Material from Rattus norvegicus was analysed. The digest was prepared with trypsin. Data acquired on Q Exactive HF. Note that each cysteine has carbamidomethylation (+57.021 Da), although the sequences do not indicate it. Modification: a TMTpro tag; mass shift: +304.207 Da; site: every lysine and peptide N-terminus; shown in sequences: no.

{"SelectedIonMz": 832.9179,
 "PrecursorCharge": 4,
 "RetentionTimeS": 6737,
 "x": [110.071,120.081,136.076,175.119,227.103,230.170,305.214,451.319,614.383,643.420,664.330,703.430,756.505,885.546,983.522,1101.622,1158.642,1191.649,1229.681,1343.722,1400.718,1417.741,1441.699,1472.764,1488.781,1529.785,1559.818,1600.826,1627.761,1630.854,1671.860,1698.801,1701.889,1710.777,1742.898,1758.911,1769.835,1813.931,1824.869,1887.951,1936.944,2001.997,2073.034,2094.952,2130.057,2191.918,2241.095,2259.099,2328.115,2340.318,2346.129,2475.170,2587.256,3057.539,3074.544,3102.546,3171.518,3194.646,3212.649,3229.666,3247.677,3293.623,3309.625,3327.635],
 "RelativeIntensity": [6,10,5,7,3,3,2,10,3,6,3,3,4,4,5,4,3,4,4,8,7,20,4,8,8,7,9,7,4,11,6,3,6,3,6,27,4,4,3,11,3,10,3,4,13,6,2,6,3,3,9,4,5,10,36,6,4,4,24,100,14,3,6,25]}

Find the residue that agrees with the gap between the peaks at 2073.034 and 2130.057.
The gap comes to 57.023. The residue that fits is glycine (G), residue mass 57.021.

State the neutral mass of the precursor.
Using (m/z − 1.00728) × 4, the mass is 3327.642 Da.

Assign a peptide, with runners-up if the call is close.
RLS(ph)LESEGANEGAAAAPELSALEEAFRR
Reliability: 0.99

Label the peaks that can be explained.
120.08 is imm(F); 175.12 is y1; 227.10 is internal-PE; 305.21 is cleaved tag; 643.42 is b3-98; 664.33 is b9^2; 756.51 is b4-98; 885.55 is b5-98; 983.52 is b5; 1101.62 is b7-98; 1158.64 is b8-98; 1191.65 is y10; 1229.68 is b9-98; 1343.72 is b10-98; 1400.72 is y12-17; 1417.74 is y12; 1441.70 is b10; 1472.76 is b11-98; 1488.78 is y13; 1529.79 is b12-98; 1559.82 is y14; 1600.83 is b13-98; 1627.76 is b12; 1630.85 is y15; 1671.86 is b14-98; 1698.80 is b13; 1701.89 is y16; 1742.90 is b15-98; 1758.91 is y17; 1769.84 is b14; 1813.93 is b16-98; 1887.95 is y18; 2002.00 is y19; 2073.03 is y20; 2130.06 is y21; 2241.10 is y22-18; 2259.10 is y22; 2328.12 is y23-18; 2346.13 is y23; 2475.17 is y24